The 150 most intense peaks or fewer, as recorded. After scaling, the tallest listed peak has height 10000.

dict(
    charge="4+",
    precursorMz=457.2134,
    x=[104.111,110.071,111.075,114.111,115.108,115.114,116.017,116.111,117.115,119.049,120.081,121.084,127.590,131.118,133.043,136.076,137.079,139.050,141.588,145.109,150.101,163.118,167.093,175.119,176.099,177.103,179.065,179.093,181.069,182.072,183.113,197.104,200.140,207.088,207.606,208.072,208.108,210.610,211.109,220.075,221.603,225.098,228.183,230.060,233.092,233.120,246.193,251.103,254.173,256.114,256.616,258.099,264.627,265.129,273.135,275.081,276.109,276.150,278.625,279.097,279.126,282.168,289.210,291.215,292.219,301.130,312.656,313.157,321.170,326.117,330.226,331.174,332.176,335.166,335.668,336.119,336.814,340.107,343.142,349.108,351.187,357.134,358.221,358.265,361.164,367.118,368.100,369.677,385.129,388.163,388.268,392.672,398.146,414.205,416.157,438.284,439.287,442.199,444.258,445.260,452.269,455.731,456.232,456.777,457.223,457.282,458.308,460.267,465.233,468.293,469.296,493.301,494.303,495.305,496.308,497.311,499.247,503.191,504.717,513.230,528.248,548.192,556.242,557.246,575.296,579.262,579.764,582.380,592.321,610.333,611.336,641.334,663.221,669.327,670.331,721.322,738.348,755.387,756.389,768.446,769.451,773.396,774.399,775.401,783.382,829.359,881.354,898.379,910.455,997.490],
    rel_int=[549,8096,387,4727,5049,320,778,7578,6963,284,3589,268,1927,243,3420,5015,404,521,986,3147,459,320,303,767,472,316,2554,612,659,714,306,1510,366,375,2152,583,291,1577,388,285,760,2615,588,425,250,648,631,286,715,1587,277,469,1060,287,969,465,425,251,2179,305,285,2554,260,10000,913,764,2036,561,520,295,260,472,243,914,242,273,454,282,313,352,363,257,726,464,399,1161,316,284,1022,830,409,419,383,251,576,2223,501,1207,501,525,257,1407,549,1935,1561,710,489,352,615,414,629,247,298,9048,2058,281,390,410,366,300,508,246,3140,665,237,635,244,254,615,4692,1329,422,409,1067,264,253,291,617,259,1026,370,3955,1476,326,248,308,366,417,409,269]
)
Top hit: [iTRAQ4plex]-HC[Carbamidomethyl]NLC[Carbamidomethyl]SHYDGFK[iTRAQ4plex], 99%
PTMs: an iTRAQ 4-plex tag on the N-terminus, carbamidomethylation on C2, carbamidomethylation on C5 and an iTRAQ 4-plex tag on K12
Elemental formula: C73[13C]6H116N22[15N]2O22S2
Monoisotopic mass: 1824.8279 Da
Error: -1.9 ppm
Share of listed intensity explained: 71%
Neutral mass: 1824.824 Da
Order taken from the database: none
Fragment ions:
* 291.22 = y1+
* 438.28 = y2+
* 495.31 = y3+
* 610.33 = y4+
* 773.40 = y5+
* 910.46 = y6+
* 997.49 = y7+
* 499.25 = y7++
* 579.26 = y8++
* 282.17 = b1+
* 141.59 = b1++
* 442.20 = b2+
* 221.60 = b2++
* 556.24 = b3+
* 278.63 = b3++
* 669.33 = b4+
* 335.17 = b4++
* 829.36 = b5+
* 592.32 = y4-H2O+
* 755.39 = y5-H2O+
* 898.38 = b6-H2O+
* 254.17 = a1+
* 414.21 = a2+
* 528.25 = a3+
* 641.33 = a4+
* 197.10 = SH-CO internal
* 207.09 = SH-H2O internal
* 225.10 = SH internal
* 251.10 = YD-CO internal
* 273.14 = HY-CO internal
* 275.08 = C[Carbamidomethyl]N internal
* 279.10 = YD internal
* 301.13 = HY internal
* 336.12 = YDG internal
* 367.12 = C[Carbamidomethyl]SH-H2O internal
* 385.13 = C[Carbamidomethyl]SH internal
* 388.16 = C[Carbamidomethyl]NL internal
* 416.16 = HYD internal
* 503.19 = SHYD internal
* 548.19 = C[Carbamidomethyl]NLC[Carbamidomethyl] internal
* 110.07 = H immonium
* 120.08 = F immonium
* 133.04 = C(cam) immonium
* 136.08 = Y immonium
* 145.11 = whole tag
* 114.11 = tag reporter
* 115.11 = tag reporter
* 115.11 = tag reporter
* 116.11 = tag reporter
* 117.12 = tag reporter
* 111.08 = H immonium isotope
* 121.08 = F immonium isotope
* 137.08 = Y immonium isotope
* 279.13 = b3++ isotope
* 292.22 = y1+ isotope
* 335.67 = b4++ isotope
* 439.29 = y2+ isotope
* 496.31 = y3+ isotope
* 497.31 = y3+ 2nd isotope
* 557.25 = b3+ isotope
* 579.76 = y8++ isotope
* 611.34 = y4+ isotope
* 670.33 = b4+ isotope
* 756.39 = y5-H2O+ isotope
* 774.40 = y5+ isotope
* 775.40 = y5+ 2nd isotope

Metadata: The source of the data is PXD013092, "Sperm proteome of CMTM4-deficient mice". The sample was obtained from Mus musculus. Conditions of this sample: material: sperm; itraq mix: Cmtm4 knockout and wild type. Peptides were produced with trypsin as the protease. These spectra were measured on Q Exactive.